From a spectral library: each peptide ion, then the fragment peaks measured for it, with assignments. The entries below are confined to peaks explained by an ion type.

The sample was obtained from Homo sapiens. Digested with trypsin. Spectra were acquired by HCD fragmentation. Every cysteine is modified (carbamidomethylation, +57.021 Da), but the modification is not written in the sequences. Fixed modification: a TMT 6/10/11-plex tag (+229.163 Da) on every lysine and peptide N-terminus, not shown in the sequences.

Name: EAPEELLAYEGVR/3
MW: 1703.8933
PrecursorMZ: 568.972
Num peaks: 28
136.076 51 imm Y
141.103 6 int(AP-CO)
157.097 7 int(GV)
158.092 14 y1-NH3
169.098 6 int(AP)
175.119 46 y1
187.072 6 int(EG)
199.181 6 int(LL-CO)
227.176 5 int(LL)
230.170 29 cleaved tag
314.183 6 y3-NH3
331.209 24 y3
359.213 25 b1
402.255 7 a2
430.251 52 b2
443.226 6 y4-NH3
460.251 12 y4
623.316 36 y5
628.350 8 a4
629.330 5 y11-H2O++
656.345 45 b4
694.353 60 y6
757.396 26 a5
785.388 100 b5
807.436 30 y7
870.480 7 a6
898.474 27 b6
920.523 5 y8
Reliability: 99%